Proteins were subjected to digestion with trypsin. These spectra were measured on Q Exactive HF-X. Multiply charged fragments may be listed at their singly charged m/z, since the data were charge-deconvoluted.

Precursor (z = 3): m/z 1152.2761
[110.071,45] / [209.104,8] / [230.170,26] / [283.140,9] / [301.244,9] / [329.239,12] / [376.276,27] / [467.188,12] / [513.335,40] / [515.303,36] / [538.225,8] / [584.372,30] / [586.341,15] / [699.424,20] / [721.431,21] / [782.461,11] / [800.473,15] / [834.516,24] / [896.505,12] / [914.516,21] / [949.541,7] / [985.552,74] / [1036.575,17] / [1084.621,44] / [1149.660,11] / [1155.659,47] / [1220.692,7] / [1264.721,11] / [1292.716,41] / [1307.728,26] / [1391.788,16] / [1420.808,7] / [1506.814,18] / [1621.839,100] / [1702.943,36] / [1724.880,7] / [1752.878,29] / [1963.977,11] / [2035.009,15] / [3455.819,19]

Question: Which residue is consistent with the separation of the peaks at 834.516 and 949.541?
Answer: That is a gap of 115.025, so it matches aspartate (D) (residue mass 115.027).

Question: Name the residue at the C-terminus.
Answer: Residue: lysine (K).

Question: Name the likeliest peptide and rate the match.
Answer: [TMT6plex]-VADALTNAVAHVDDMPNALSALSDLHAHK[TMT6plex] (near certain, 99%)

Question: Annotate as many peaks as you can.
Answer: {"imm(H)": 110.071, "AH internal": 209.104, "whole tag": 230.170, "PNA internal": 283.140, "a1": 301.244, "b1": 329.239, "y1": 376.276, "HVDD internal": 467.188, "y2": 513.335, "b3": 515.303, "y3": 584.372, "b4": 586.341, "b5": 699.424, "y4": 721.431, "b6-H2O": 782.461, "b6": 800.473, "y5": 834.516, "b7-H2O": 896.505, "b7": 914.516, "y6": 949.541, "b8": 985.552, "y7": 1036.575, "b9": 1084.621, "y8": 1149.660, "b10": 1155.659, "y9": 1220.692, "a11": 1264.721, "b11": 1292.716, "y10": 1307.728, "b12": 1391.788, "y11": 1420.808, "b13": 1506.814, "b14": 1621.839, "y14": 1702.943, "a15": 1724.880, "b15": 1752.878, "b17": 1963.977, "b18": 2035.009}

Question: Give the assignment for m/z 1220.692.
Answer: The peak at m/z 1220.692 comes from y9, that is, the last 9 residues (ALSDLHAHK), charge 1+.